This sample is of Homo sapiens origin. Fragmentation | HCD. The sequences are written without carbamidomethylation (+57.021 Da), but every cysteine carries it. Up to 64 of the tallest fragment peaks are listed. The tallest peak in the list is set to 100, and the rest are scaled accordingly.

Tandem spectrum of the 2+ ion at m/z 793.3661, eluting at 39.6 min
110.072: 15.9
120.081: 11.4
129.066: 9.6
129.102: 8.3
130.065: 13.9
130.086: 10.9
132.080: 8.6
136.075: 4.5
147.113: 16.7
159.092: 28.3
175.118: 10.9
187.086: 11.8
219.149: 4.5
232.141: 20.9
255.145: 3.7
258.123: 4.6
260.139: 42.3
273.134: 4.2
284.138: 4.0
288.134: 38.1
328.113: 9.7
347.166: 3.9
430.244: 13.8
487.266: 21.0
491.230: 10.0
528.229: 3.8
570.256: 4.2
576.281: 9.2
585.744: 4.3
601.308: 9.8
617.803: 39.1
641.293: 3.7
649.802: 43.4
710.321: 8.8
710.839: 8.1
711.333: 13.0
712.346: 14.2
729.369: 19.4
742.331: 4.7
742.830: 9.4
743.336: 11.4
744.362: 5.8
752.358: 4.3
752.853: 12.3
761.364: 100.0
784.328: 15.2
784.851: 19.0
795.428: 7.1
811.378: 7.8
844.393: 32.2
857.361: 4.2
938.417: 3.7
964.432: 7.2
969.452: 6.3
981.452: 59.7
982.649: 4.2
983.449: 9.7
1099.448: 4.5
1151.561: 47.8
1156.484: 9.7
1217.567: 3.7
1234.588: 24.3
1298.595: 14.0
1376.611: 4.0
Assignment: TWM(ox)GLHDQNGPWK
Chance of being right: 99%
Modified residues: oxidation on M3 | Chemical formula: C71H100N20O20S | Monoisotopic mass: 1584.7143 Da | From protein: Asialoglycoprotein receptor 1 (ASGR1, P07306) | Species: Homo sapiens | Measured neutral mass: 1584.718 Da | Order not fixed by the main ion series: T1-W2, G4-L5, P11-W12
Peak identities: imm. H = 110.072; y1-H2O+ = 129.102; y1-NH3+ = 130.086; y1+ = 147.113; imm. W = 159.092; a2+ = 260.139; internal-PW = 284.138; b2+ = 288.134; y3+ = 430.244; y4+ = 487.266; y8++ = 491.230; y10++ = 576.281; y5+ = 601.308; y11-CH4SO++ = 617.803; y11-NH3++ = 641.293; y11++ = 649.802; y6-NH3+ = 712.346; y6+ = 729.369; b6+ = 742.331; prec-CH4SO++ = 761.364; prec-NH3++ = 784.851; y7+ = 844.393; b7+ = 857.361; y8-NH3+ = 964.432; y8+ = 981.452; y10+ = 1151.561; b10+ = 1156.484; y11-CH4SO+ = 1234.588; y11+ = 1298.595